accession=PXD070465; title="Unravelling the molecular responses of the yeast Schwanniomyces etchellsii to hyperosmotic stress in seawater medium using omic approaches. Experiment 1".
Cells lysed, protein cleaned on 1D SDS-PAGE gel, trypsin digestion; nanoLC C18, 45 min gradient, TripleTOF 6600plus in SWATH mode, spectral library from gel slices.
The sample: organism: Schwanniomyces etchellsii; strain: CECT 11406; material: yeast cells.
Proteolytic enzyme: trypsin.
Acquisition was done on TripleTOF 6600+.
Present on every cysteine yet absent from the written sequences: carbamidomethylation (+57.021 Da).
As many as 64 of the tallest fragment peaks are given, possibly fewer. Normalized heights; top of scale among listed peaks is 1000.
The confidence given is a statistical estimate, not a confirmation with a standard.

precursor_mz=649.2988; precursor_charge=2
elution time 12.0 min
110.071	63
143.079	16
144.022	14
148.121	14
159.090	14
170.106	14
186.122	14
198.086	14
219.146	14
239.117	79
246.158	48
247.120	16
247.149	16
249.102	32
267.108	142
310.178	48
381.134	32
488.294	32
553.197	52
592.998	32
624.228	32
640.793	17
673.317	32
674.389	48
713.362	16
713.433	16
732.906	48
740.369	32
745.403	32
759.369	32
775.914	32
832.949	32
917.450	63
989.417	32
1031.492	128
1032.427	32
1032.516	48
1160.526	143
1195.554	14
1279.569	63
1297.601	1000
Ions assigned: y2 246.158; y6 745.403; y8 917.450; y9 1031.492; y10 1160.526; b2 267.108; b5 553.197; b6 624.228; b2-H2O 249.102; a2 239.117; precursor-NH3²⁺ 640.793; H immonium 110.071; W immonium 159.090
Sequences that fit:
1) HENGDAWIEAR [confident, 99%]
Mods: none
Formula: C55H80N18O19
Calculated monoisotopic mass: 1296.5847 Da
Precursor error: -1.3 ppm
Backbone bonds with an ion: 6 of 10
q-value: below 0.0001
Observed mass: 1296.583 Da
Residues the ladder does not order: G4-D5, W7-E9, A10-R11